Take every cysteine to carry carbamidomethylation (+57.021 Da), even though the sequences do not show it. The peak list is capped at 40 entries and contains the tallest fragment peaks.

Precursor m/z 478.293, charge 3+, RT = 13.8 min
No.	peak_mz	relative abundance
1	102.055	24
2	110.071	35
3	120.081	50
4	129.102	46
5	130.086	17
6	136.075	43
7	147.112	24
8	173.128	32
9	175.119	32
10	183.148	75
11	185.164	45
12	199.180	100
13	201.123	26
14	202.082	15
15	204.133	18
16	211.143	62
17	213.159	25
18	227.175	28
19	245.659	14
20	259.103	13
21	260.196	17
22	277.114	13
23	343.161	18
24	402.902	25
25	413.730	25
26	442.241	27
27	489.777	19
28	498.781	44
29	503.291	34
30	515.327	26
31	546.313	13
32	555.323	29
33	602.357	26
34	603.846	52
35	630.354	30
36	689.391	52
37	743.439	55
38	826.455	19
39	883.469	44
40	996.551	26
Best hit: ILPLLGHSVSQIR (confidence 0.99)
Elemental formula: C65H113N19O17; Theoretical neutral mass: 1431.8562 Da; Bond coverage: 9 of 12; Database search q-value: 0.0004; Source protein: J domain-containing protein (dnajc13, Q54LZ3); Position in protein: 2405-2417; Taxon: Dictyostelium discoideum; Measured neutral mass: 1431.857 Da; Order not fixed by the main ion series: S10-I12
Assigned peaks:
immonium H	110.07
y1	175.12
internal LP-CO	183.15
a2	199.18
internal LP	211.14
b2	227.18
y11(3+)	402.90
y7(2+)	413.73
y8(2+)	442.24
y9-H2O(2+)	489.78
y9(2+)	498.78
y4	503.29
y10-H2O(2+)	546.31
y10(2+)	555.32
y5	602.36
y11(2+)	603.85
y6	689.39
y7	826.46
y8	883.47
y9	996.55

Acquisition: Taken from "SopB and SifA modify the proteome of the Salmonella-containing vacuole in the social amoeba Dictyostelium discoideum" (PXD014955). Species in the dataset: Dictyostelium discoideum and Salmonella enterica subsp. enterica serovar Typhimurium str. 14028S. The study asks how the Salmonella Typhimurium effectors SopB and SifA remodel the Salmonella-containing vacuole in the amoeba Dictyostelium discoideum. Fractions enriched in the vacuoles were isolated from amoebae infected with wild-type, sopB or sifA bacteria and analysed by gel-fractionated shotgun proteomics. Digestion of the proteins employed trypsin. The mass spectrometer used was Q Exactive, with HCD as the fragmentation method.